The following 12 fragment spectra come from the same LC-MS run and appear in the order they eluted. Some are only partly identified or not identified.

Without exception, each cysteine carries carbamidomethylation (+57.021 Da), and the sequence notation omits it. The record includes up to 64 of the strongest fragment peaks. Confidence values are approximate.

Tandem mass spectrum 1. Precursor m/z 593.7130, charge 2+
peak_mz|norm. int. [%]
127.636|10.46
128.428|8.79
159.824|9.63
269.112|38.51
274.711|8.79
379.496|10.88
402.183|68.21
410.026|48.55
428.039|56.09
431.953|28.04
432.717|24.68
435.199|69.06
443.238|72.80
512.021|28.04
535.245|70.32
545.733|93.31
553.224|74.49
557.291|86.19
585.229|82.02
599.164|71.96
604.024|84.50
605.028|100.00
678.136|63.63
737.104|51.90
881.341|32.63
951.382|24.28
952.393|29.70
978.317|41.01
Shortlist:
* HAEPS[+79.9663]SSPS[+79.9663]K [outside chance, 30%]
* HAEPS[+79.9663]SS[+79.9663]PSK [outside chance, 15%]
* HAEPSSS[+79.9663]PS[+79.9663]K [outside chance, 15%]
* HAEPSS[+79.9663]SPS[+79.9663]K [outside chance, 10%]
* other [outside chance, 30%]
The doubt is over which residue is modified.
Ion assignments (first sequence): y5 = 585.229, b4 = 435.199, y8 = 978.317, y9-H3PO4 = 951.382

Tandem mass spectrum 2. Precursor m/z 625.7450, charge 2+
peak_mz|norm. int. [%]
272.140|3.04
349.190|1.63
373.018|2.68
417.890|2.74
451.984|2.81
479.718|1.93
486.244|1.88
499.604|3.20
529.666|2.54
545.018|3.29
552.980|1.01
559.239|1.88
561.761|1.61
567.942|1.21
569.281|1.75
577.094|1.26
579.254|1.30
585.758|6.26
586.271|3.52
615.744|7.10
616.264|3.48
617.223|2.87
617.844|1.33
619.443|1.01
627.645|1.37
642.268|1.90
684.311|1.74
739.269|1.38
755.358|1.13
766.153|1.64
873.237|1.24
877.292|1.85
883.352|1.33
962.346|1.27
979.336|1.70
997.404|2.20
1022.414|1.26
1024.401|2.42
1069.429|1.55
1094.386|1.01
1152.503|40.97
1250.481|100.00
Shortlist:
* RDSQDGSSY[+79.9663]R [outside chance, 25%]
* RDSQDGS[+79.9663]SYR [outside chance, 20%]
* RDSQDGSS[+79.9663]YR [outside chance, 10%]
* RDS[+79.9663]QDGSSYR [outside chance, 5%]
* other [uncertain, 40%]
The doubt is over which residue is modified.
Ion assignments (first sequence): parent = 1250.481, b2 = 272.140, parent-NH3++ = 617.223, y8 = 979.336, y9 = 1094.386

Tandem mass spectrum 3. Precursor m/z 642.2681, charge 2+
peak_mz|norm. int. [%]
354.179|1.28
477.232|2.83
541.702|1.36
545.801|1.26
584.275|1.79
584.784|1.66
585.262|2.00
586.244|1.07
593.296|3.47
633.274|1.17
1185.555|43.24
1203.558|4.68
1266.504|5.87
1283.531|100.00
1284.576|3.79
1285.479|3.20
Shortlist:
* RHNS[+79.9663]WSSSSR [outside chance, 25%]
* RHNSWS[+79.9663]SSSR [outside chance, 10%]
* RHNSWSS[+79.9663]SSR [outside chance, 10%]
* RHNSWSSS[+79.9663]SR [outside chance, 10%]
* other [uncertain, 45%]
The doubt is over which residue is modified.
Ion assignments (first sequence): parent = 1283.531, b4-H3PO4 = 477.232, parent-H2O++ = 633.274

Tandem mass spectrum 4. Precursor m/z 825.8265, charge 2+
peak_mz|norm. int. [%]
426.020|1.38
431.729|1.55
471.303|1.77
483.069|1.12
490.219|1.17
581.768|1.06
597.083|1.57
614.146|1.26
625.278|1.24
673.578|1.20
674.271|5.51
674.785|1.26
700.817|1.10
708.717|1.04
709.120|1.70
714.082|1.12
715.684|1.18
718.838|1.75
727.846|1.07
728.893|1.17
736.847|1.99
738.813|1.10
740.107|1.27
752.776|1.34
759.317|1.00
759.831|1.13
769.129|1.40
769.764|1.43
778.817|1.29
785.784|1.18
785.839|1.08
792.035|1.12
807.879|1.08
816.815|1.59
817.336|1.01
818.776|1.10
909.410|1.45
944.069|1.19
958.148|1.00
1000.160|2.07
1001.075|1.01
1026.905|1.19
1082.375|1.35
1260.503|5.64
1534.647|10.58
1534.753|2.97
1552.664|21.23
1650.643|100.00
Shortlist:
* SSESPS[+79.9663]SSPSS[+79.9663]PARK [outside chance, 30%]
* SSESPSS[+79.9663]SPSS[+79.9663]PARK [outside chance, 20%]
* SSESPSSS[+79.9663]PSS[+79.9663]PARK [outside chance, 10%]
* SSESPS[+79.9663]SS[+79.9663]PSSPARK [outside chance, 5%]
* other [outside chance, 35%]
The doubt is over which residue is modified.
Ion assignments (first sequence): parent = 1650.643, y11 = 1260.503, y12++ = 674.271, y4 = 471.303, parent-H2O++ = 816.815, y8 = 909.410, b11-H3PO4 = 1082.375, b14++ = 752.776, y12-H3PO4++ = 625.278, y9-NH3++ = 490.219, y11-H3PO4++ = 581.768

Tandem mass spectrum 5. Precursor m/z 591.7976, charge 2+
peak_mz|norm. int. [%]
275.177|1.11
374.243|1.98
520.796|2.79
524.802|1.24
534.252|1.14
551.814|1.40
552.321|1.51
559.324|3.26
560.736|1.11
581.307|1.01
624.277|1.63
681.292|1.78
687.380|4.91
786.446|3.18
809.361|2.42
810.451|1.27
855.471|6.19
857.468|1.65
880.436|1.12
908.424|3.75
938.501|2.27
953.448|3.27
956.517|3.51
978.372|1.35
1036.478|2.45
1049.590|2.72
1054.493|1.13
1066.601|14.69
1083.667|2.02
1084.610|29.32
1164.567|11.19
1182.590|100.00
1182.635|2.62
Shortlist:
* KTS[+79.9663]VQGQVQK [secure, 98%]
Formula: C46H84N15O19P
Explained intensity: 65%
Backbone bonds with an ion: 9 of 9
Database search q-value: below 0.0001
Ion assignments: parent = 1182.590, y8-H3PO4 = 855.471, y6 = 687.380, b8 = 908.424, y9-H3PO4 = 956.517, y8 = 953.448, y5 = 559.324, y7 = 786.446, b9 = 1036.478, b7 = 809.361, b9-H3PO4 = 938.501, y3 = 374.243, b6 = 681.292, b5 = 624.277, b8-H3PO4 = 810.451, y9 = 1054.493, a8 = 880.436

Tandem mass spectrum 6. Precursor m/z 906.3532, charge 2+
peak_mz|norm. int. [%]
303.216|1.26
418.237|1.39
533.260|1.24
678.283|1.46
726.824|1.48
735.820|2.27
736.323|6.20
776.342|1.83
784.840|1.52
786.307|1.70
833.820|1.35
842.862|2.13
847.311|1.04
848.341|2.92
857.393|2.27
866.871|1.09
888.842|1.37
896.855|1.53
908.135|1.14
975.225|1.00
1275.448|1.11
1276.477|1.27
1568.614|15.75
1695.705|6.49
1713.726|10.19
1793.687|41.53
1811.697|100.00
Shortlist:
* ENPPVEDSS[+79.9663]DEDDKR [uncertain, 45%]
* ENPPVEDS[+79.9663]SDEDDKR [uncertain, 45%]
The doubt is over which residue is modified.
Ion assignments (first sequence): parent = 1811.697, y13 = 1568.614, y13-H3PO4++ = 735.820, y3 = 418.237, y2 = 303.216, y4 = 533.260, y10 = 1275.448

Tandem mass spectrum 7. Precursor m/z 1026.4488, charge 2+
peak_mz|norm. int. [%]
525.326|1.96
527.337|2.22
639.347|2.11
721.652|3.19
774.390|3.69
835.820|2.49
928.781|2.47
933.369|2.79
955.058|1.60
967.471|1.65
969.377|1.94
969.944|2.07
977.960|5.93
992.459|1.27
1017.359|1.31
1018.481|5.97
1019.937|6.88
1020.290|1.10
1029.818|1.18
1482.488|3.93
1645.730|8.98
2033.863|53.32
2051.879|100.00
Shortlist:
* QYDPPAESQQSES[+79.9663]PPRR [uncertain, 40%]
* QYDPPAESQQS[+79.9663]ESPPRR [outside chance, 10%]
* QYDPPAES[+79.9663]QQSESPPRR [outside chance, 5%]
* other [uncertain, 45%]
The doubt is over which residue is modified.
Ion assignments (first sequence): parent = 2051.879, y14 = 1645.730, y14-H3PO4++ = 774.390, y4 = 525.326

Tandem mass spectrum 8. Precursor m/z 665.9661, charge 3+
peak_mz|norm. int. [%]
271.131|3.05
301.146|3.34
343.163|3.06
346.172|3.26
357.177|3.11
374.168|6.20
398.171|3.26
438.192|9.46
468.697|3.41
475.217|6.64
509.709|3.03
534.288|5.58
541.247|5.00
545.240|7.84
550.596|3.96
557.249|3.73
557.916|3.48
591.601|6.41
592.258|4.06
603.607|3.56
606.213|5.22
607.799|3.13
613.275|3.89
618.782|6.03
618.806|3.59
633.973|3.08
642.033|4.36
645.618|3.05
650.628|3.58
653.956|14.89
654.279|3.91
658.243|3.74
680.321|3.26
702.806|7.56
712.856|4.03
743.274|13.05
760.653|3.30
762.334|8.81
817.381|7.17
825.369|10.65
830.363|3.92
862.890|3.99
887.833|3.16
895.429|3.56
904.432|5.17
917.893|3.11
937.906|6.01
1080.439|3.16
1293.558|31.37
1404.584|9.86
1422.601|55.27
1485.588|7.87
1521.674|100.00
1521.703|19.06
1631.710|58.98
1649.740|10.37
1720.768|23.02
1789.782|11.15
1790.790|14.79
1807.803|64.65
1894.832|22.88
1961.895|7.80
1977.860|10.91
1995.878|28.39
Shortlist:
* TSSAQVEGGVHSLHSY[+79.9663]EK [secure, 99%]
Formula: C81H127N24O33P
Explained intensity: 71%
Backbone bonds with an ion: 12 of 17
Ion assignments: y13 = 1521.674, y16 = 1807.803, y14-H2O = 1631.710, y12 = 1422.601, y11 = 1293.558, parent = 1995.878, y15 = 1720.768, y17 = 1894.832, y16-NH3 = 1790.790, y5 = 743.274, y16-H2O = 1789.782, y14++ = 825.369, y14 = 1649.740, y12-H2O = 1404.584, y12-H2O++ = 702.806, b9 = 817.381, b5 = 475.217, internal SSAQ = 374.168, y10++ = 618.782, y4 = 606.213, b6-NH3 = 557.249, y8 = 1080.439, internal QVE = 357.177, internal VEGG = 343.163

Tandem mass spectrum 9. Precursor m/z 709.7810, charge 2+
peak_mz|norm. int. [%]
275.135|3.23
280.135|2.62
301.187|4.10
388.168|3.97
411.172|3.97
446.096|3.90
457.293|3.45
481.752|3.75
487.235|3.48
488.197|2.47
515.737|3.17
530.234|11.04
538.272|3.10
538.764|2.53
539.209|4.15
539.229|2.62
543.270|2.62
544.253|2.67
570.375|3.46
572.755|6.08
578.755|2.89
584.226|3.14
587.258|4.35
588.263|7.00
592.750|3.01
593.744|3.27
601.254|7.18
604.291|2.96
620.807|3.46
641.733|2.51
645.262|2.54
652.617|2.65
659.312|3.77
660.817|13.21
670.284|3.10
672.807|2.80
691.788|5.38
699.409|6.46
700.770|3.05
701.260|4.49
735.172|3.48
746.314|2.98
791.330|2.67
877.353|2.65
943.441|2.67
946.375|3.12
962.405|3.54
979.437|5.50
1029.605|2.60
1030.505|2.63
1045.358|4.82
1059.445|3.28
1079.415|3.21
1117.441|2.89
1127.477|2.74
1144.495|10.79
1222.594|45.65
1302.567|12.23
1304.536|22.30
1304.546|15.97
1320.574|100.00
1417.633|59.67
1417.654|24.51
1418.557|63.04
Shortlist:
* FNIS[+79.9663]SHNQS[+79.9663]PK [favoured, 80%]
* FNISS[+79.9663]HNQS[+79.9663]PK [outside chance, 10%]
* other [outside chance, 10%]
The doubt is over which residue is modified.
Ion assignments (first sequence): parent = 1418.557, y9-H3PO4++ = 530.234, parent-NH3++ = 701.260, y10-H3PO4++ = 587.258, b9-H3PO4++ = 539.209, y9-H3PO4 = 1059.445, y8-H3PO4 = 946.375, parent-H2O++ = 700.770, y7 = 877.353, y4 = 539.229

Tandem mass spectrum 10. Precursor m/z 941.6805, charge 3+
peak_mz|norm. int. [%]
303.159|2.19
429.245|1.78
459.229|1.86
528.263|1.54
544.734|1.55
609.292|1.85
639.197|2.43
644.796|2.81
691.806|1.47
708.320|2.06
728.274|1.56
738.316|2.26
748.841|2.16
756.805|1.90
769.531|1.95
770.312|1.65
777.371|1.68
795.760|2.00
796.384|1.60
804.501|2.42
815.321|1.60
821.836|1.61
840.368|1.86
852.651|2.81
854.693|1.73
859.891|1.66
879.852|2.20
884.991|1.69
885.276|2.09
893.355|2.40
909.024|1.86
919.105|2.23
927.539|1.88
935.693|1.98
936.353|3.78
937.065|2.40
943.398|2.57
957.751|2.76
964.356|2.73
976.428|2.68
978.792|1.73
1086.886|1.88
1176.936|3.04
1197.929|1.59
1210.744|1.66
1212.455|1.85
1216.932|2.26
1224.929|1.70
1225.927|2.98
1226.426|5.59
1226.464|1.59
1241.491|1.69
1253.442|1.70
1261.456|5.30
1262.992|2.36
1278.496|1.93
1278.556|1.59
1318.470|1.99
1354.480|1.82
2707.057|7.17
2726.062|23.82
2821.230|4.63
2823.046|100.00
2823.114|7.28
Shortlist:
* GLMAGGRPEGQYS[+79.9663]EDEDT[+79.9663]DTDEYK [uncertain, 50%]
* GLMAGGRPEGQYS[+79.9663]EDEDTDT[+79.9663]DEYK [outside chance, 15%]
* GLMAGGRPEGQYS[+79.9663]EDEDTDTDEY[+79.9663]K [outside chance, 10%]
* other [outside chance, 25%]
The doubt is over which residue is modified.
Ion assignments (first sequence): parent = 2823.046, y20++ iso1 = 1226.426, y21++ = 1261.456, y20-H3PO4++ = 1176.936, y20++ = 1225.927, y20-H2O++ = 1216.932, y13++ = 885.276, b14-H3PO4++ = 708.320, y22-NH3++ = 1318.470, parent-H2O+++ = 935.693, parent-H3PO4+++ = 909.024, b12++ = 609.292, y10-H3PO4 = 1212.455, y6 = 770.312

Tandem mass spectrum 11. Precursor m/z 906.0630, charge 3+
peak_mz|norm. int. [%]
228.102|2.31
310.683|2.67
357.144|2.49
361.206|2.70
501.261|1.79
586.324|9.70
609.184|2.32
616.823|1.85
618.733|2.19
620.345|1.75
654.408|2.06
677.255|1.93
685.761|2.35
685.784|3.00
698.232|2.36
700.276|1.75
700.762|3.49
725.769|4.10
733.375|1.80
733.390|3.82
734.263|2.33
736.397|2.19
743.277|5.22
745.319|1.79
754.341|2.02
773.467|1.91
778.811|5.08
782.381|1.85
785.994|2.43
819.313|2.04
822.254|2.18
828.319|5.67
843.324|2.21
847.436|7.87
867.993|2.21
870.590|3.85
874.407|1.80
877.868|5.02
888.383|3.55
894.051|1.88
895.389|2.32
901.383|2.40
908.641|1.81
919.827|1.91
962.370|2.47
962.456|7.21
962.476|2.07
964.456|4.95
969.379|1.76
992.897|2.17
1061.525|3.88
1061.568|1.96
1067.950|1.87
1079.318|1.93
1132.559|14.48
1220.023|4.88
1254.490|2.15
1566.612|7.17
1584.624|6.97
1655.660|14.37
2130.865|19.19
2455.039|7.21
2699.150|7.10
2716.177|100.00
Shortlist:
* S[+79.9663]SAEDRSPENTGSSVAVDNFPQVDK [outside chance, 35%]
* SSAEDRS[+79.9663]PENTGSSVAVDNFPQVDK [outside chance, 30%]
* SS[+79.9663]AEDRSPENTGSSVAVDNFPQVDK [outside chance, 20%]
* SSAEDRSPENTGS[+79.9663]SVAVDNFPQVDK [outside chance, 5%]
The doubt is over which residue is modified.
Ion assignments (first sequence): parent = 2716.177, b20 = 2130.865, y10 = 1132.559, b16 = 1655.660, y5 = 586.324, y7 = 847.436, y8 = 962.456, b23 = 2455.039, b15-H2O = 1566.612, b15 = 1584.624, b16++ = 828.319, b14++ = 743.277, b17++ = 877.868, y9 = 1061.525, y6 = 733.390, y3 = 361.206, b4-H3PO4 = 357.144, b14-H2O++ = 734.263, b3-H3PO4 = 228.102, b11-H2O++ = 618.733, b16-H2O++ = 819.313, y15++ = 782.381

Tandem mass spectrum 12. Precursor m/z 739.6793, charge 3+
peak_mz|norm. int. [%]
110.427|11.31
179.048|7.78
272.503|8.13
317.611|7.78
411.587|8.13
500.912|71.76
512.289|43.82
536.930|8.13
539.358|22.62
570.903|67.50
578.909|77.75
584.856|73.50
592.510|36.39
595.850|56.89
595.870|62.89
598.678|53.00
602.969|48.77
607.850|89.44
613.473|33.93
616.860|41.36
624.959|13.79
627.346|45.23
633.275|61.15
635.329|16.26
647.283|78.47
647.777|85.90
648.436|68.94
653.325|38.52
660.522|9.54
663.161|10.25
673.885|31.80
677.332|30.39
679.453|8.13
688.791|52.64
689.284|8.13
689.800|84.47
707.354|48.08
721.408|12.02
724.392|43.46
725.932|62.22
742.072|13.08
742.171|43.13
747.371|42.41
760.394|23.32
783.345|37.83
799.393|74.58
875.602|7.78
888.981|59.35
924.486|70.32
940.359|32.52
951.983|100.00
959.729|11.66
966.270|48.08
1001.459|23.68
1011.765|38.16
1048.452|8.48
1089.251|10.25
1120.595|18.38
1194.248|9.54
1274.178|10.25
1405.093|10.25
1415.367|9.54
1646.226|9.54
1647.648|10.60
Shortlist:
* TDGS[+79.9663]ISGDRQPVTVADYISR [uncertain, 50%]
* T[+79.9663]DGSISGDRQPVTVADYISR [outside chance, 30%]
* TDGSIS[+79.9663]GDRQPVTVADYISR [outside chance, 10%]
The doubt is over which residue is modified.
Ion assignments (first sequence): y18-H3PO4++ = 951.983, b12++ = 647.283, y8 = 924.486, y16++ = 888.981, b13-H2O++ = 688.791, y5 = 653.325, y13++ = 760.394, y10 = 1120.595, b13-NH3++ = 689.284

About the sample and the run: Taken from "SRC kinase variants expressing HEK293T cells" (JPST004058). In terms of species, the sample is from Homo sapiens. Sample details: strain: HEK293T; material: cell lysate; extract: TiO2 phosphopeptide enrichment. Proteolysis: trypsin.